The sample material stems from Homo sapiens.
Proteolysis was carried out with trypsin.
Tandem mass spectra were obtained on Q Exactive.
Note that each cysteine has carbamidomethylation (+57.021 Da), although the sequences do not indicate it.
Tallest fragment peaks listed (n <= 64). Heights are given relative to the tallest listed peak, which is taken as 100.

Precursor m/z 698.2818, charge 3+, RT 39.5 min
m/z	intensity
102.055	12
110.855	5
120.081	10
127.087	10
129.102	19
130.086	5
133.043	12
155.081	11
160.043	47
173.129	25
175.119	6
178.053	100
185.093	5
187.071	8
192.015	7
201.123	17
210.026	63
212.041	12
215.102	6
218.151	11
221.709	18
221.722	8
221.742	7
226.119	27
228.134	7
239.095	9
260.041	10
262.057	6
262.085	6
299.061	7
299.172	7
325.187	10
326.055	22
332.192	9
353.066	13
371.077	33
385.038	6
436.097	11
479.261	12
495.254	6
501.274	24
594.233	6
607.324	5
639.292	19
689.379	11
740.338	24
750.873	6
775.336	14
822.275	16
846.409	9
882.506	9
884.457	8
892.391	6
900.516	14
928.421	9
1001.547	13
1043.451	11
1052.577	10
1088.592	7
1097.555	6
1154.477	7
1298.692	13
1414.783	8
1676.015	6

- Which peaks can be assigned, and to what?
  y2 +AK: 218.151
y3 +N: 332.192
y4 +F: 479.261
y5 +C: 639.292
y6 +T: 740.338
y8 +ST: 928.421
y9 +D: 1043.451
b2 +SL: 201.123
b7: 822.275
y1-H2O: 129.102
y1-NH3: 130.086
y10-H2O: 1154.477
a2: 173.129
immonium E: 102.055
immonium F: 120.081
immonium C(cam): 133.043

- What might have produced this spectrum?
    SLGECCDVEDSTTCFNAK	near certain

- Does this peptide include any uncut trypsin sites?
  No site was missed.